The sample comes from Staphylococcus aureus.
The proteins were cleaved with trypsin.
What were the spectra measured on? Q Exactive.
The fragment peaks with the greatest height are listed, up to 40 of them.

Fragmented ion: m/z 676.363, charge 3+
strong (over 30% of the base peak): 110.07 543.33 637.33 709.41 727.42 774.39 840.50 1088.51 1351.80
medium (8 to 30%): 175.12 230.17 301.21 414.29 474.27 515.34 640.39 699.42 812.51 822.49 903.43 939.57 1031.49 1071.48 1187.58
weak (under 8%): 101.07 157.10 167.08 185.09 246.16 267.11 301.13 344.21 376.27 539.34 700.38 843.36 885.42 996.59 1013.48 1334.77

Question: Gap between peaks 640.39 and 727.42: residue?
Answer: The residue matching the gap of 87.03 is serine (S), residue mass 87.03.

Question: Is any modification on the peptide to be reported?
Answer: Yes, the following: a TMT 6/10/11-plex tag on the N-terminus.

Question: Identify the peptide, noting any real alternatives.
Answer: (+229.16)-ALEPSIVGQEHYEVAR - near certain, 99%

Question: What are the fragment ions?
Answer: {"imm Q": 101.07, "imm H": 110.07, "int(VG)": 157.10, "int(PS-18)": 167.08, "y1": 175.12, "int(PS)": 185.09, "intact tag": 230.17, "y2": 246.16, "int(EH)": 267.11, "int(HY)": 301.13, "b1": 301.21, "b2": 414.29, "y4": 474.27, "a3": 515.34, "b3": 543.33, "y5": 637.33, "b4": 640.39, "a5": 699.42, "b5-18": 709.41, "b5": 727.42, "y6": 774.39, "a6": 812.51, "b6-18": 822.49, "b6": 840.50, "y7-18": 885.42, "y7": 903.43, "b7": 939.57, "b8": 996.59, "y8-18": 1013.48, "y8": 1031.49, "y9-17": 1071.48, "y9": 1088.51, "y10": 1187.58}

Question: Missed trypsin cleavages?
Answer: Zero missed sites.

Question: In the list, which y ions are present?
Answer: y1, y2, y4, y5, y6, y7, y8, y9 and y10.